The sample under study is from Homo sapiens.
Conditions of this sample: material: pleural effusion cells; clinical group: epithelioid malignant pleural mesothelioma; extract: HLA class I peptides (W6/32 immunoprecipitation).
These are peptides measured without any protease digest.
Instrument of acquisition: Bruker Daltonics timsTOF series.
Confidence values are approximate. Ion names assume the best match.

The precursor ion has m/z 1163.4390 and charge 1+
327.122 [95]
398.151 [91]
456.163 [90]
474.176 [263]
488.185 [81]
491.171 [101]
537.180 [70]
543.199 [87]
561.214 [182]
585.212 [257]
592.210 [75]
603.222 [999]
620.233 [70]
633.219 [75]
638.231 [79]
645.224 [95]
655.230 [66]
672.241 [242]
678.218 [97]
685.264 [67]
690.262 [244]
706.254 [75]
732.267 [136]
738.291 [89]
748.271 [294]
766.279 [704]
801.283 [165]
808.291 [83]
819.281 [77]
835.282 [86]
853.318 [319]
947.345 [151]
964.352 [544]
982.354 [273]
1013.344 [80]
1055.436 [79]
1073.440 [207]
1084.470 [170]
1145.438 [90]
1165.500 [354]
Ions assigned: 398.151 (y_3 +SEY), 561.214 (y_4 +Y), 690.262 (y_5 +E), 819.281 (y_6 +E), 947.345 (y_7 +Q), 474.176 (b_4), 603.222 (b_5 +E), 766.279 (b_6 +Y), 853.318 (b_7 +S), 982.354 (b_8 +E), 543.199 (y_4-H2O), 672.241 (y_5-H2O), 801.283 (y_6-H2O), 456.163 (b_4-H2O), 585.212 (b_5-H2O), 748.271 (b_6-H2O), 835.282 (b_7-H2O), 964.352 (b_8-H2O), 738.291 (a_6), 1145.438 (parent-H2O)
Proposed sequence: DTQEEYSEY
Probability: 0.99
Modifications: none; Chemical formula: C49H66N10O23; Error: +1.3 ppm; Matched intensity: 71%; Backbone bonds with an ion: 7 of 8; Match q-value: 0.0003; Protein match: Protein Red (IK, Q13123); Location: 484-492; Order not shown by the fragments: D1-T2